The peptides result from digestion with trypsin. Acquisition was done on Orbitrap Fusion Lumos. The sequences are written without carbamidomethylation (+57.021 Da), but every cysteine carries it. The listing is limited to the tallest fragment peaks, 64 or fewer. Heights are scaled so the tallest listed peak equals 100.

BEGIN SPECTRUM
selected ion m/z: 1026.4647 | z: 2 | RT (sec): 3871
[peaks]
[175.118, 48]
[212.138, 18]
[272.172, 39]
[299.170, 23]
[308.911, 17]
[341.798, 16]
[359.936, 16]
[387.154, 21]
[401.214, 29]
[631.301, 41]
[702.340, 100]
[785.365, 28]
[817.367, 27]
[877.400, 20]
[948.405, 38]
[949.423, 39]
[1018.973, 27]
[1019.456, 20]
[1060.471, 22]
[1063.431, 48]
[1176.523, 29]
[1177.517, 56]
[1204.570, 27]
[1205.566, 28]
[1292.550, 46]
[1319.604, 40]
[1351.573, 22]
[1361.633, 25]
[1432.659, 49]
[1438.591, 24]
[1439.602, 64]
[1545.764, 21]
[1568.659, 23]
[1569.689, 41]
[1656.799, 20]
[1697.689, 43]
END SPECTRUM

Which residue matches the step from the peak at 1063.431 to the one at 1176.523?
Difference 113.092, in line with leucine or isoleucine (L/I) (residue mass 113.084).

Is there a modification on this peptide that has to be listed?
None.

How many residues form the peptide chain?
The peptide has 17 residues.

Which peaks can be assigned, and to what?
175.118 y1 +R
631.301 y5
702.340 y6 +A
817.367 y7 +D
948.405 y8 +M
1063.431 y9 +D
1176.523 y10 +I

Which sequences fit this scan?
KVQEEFDIDMDAPETER, near certain, 99%

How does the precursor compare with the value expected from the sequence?
Compared with the calculated m/z (1026.4650), the error amounts to -0.2 ppm.